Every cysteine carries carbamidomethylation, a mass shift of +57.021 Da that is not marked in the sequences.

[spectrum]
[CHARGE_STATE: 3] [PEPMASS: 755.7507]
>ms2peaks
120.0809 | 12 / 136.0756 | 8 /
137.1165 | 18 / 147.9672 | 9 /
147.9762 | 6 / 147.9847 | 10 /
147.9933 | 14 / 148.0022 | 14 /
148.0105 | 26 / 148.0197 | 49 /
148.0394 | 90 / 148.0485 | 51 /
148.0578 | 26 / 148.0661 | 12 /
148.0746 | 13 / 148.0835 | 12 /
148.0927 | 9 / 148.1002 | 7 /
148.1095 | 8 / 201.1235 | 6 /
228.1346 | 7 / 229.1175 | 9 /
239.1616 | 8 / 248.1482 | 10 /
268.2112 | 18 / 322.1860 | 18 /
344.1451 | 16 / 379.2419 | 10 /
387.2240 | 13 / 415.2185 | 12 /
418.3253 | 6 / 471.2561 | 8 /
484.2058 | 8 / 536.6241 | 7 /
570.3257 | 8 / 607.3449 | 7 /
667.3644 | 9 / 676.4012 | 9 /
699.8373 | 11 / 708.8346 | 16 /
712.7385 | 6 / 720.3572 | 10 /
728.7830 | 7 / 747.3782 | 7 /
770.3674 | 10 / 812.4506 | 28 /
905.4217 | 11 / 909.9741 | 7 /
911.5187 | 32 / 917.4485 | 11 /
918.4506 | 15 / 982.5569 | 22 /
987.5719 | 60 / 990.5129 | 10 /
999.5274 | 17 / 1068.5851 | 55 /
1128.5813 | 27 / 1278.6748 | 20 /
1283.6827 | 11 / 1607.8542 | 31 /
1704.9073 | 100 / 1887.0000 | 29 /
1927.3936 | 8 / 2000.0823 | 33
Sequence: EK(+8)LCFLDK(+8)VEPHATIAEIK(+8)
Conf.: 0.50
Neutral mass: 2264.230 Da
Peak labels: y2 at 268.21, y9 at 987.57, y12^2+ at 676.40, y16 at 1887.00, y17 at 2000.08, y17^3+ at 667.36, y18^3+ at 712.74, b3 at 379.24, b10 at 1278.67, b17^2+ at 999.53, y1-H2O at 137.12, b2-H2O at 248.15, b17-H2O^2+ at 990.51, int TIAE at 415.22, imm(F) at 120.08

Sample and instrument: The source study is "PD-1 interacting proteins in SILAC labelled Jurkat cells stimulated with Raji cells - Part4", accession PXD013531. Sample: Homo sapiens. The sample: strain: Jurkat T cells with heavy-labelled Raji B cells; material: PD-1-OST affinity-purified complexes from cell lysate; extract: Strep-Tactin affinity purification. Protease for the digest: trypsin. Which instrument? Orbitrap Fusion Lumos. Peaks come from MaxQuant's processed lists, in which most multiply charged fragments are given as 1+.